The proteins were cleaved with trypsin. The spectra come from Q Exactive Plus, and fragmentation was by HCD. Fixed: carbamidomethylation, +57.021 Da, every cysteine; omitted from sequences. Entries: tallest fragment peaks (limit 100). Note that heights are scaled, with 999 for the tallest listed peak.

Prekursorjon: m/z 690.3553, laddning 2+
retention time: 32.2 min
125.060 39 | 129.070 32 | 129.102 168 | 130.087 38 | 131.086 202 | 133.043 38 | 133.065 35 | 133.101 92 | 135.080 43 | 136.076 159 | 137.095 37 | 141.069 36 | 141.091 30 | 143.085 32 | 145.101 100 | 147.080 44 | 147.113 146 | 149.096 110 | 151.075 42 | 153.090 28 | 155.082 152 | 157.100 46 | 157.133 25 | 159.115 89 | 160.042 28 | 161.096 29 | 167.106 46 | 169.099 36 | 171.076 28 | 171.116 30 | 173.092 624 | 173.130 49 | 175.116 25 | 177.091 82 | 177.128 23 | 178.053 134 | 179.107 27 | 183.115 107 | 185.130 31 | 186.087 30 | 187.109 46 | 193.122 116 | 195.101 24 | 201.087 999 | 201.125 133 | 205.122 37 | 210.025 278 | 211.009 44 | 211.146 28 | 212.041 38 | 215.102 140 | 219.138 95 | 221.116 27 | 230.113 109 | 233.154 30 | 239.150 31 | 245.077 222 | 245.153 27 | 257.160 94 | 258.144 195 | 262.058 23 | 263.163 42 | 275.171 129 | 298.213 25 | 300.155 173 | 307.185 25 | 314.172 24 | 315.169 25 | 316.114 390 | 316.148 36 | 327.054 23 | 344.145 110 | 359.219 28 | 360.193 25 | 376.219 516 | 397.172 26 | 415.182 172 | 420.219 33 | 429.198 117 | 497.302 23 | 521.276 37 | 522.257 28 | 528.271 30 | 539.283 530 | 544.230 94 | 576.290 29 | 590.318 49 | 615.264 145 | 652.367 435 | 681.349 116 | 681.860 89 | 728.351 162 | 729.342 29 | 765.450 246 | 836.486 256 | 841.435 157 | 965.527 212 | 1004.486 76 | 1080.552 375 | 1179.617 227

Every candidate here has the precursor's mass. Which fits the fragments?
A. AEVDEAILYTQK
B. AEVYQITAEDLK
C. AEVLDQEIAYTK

Answer A: AEVDEAILYTQK. How many b and y ions match? 19 for A, 6 for B and 7 for C.

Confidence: 0.99
Fragment annotation: 147.11 y_1 | 275.17 y_2 | 376.22 y_3 | 539.28 y_4 | 652.37 y_5 | 765.45 y_6 | 836.49 y_7 | 965.53 y_8 | 1080.55 y_9 | 1179.62 y_10 | 590.32 y_10^2+ | 201.09 b_2 | 300.16 b_3 | 415.18 b_4 | 544.23 b_5 | 615.26 b_6 | 728.35 b_7 | 841.44 b_8 | 1004.49 b_9 | 129.10 y_1-18 | 130.09 y_1-17 | 257.16 y_2-18 | 258.14 y_2-17 | 521.28 y_4-18 | 522.26 y_4-17 | 397.17 b_4-18 | 173.09 a_2 | 681.35 precursor-18^2+ | 157.13 internal-AI-28 | 185.13 internal-AI | 187.11 internal-VD-28 | 215.10 internal-VD | 230.11 internal-TQ | 245.08 internal-DE | 298.21 internal-AIL | 314.17 internal-EAI | 316.11 internal-DEA | 344.15 internal-EVD | 429.20 internal-DEAI | 136.08 immonium Y